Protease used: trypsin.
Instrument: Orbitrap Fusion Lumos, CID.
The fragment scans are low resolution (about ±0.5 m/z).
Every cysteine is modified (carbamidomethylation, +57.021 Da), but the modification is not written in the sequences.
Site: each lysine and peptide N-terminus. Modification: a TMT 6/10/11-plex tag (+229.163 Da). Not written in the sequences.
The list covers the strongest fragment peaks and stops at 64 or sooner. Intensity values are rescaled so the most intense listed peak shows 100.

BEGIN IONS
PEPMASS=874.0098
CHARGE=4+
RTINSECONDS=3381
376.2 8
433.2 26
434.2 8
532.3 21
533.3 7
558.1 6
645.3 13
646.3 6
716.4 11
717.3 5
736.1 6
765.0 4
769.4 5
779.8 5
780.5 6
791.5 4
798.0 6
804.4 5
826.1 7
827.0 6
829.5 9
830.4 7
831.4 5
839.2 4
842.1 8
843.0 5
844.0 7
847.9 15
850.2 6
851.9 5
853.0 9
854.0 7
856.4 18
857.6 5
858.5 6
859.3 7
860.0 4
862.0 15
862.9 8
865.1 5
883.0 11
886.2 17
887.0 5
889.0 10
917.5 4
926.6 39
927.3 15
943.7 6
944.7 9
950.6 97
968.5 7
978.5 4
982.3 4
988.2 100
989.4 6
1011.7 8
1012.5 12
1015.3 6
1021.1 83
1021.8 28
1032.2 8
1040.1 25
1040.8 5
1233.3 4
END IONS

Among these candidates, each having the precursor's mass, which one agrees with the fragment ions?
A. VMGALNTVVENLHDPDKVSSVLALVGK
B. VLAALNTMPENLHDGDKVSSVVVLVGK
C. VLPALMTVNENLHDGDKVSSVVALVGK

Answer: A (VMGALNTVVENLHDPDKVSSVLALVGK).

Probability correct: 99%
Identified fragments: b24³⁺ (988.2) | b23³⁺ (950.6) | b25³⁺ (1021.1) | b22³⁺ (926.6) | y2 (433.2) | b26³⁺ (1040.1) | y3 (532.3) | y13²⁺ (886.2) | b14²⁺ (862.0) | y4 (645.3) | y5 (716.4) | b21³⁺ (889.0) | b14-H2O²⁺ (853.0) | y6 (829.5) | y1 (376.2) | y2 isotope (434.2) | y3 isotope (533.3) | y14²⁺ (943.7) | y4 isotope (646.3) | b13²⁺ (804.4) | y5 isotope (717.3)